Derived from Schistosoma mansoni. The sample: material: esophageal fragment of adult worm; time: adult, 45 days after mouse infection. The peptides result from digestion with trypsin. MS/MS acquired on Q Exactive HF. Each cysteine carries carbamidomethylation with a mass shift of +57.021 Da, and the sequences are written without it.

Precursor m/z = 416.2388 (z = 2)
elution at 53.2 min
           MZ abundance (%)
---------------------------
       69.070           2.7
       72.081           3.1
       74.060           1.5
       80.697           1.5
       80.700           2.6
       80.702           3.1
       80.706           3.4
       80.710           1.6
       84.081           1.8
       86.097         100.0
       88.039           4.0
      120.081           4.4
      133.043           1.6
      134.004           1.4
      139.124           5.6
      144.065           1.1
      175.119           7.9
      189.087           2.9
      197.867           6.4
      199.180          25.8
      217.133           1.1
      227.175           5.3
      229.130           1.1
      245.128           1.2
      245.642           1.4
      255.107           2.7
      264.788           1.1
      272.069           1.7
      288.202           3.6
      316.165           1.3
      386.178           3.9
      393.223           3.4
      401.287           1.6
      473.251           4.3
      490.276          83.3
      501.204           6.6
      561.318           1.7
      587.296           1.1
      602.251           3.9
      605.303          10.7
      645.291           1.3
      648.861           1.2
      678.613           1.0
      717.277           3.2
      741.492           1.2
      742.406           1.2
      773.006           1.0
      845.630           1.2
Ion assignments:
175.119 → y1
393.223 → y3
490.276 → y4
245.642 → y4²⁺
605.303 → y5
227.175 → b2
229.130 → y2-NH3
473.251 → y4-NH3
587.296 → y5-H2O
199.180 → a2
217.133 → int(PF-CO)
245.128 → int(PF)
316.165 → int(PFA)
86.097 → imm L/I
88.039 → imm D
120.081 → imm F
Match: LLDPFAR
Confidence: low, 60%
Next best: IIDPFAR - very low, 35%